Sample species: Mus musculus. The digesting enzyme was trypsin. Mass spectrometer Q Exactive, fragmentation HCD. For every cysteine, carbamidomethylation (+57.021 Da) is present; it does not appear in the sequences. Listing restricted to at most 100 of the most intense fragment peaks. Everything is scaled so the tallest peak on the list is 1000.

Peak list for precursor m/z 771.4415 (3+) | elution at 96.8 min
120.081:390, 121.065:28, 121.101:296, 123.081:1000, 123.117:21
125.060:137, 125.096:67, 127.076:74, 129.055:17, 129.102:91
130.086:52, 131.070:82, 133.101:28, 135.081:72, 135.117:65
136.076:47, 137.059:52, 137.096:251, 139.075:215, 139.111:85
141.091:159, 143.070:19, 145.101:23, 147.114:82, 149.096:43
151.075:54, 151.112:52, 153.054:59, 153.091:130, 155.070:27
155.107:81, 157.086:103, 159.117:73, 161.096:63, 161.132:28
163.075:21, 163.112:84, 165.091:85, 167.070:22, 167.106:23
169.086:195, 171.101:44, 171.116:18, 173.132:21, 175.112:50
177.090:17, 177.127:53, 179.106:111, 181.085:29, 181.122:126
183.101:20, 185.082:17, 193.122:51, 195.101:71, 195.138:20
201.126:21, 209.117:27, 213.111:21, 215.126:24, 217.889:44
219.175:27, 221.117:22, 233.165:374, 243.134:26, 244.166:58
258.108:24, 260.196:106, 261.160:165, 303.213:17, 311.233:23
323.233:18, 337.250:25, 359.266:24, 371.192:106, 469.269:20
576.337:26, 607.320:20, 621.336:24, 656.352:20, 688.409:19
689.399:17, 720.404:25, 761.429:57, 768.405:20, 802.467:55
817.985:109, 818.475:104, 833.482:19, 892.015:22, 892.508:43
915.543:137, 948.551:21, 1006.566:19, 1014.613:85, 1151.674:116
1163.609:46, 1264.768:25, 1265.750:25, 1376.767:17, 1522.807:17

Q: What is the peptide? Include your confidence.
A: NFRLFLEQIHVLENSLVLK
Assignment confidence: near certain, 99%
Other possibilities: n/a

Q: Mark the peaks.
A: 120.081 [immonium F], 129.102 [y1-18], 130.086 [y1-17], 147.114 [y1], 260.196 [y2], 359.266 [y3], 576.337 [y10(2+)], 688.409 [y12-17(2+)], 761.429 [y13(2+)], 802.467 [y7], 817.985 [y14(2+)], 915.543 [y8], 1014.613 [y9], 1151.674 [y10], 1264.768 [y11]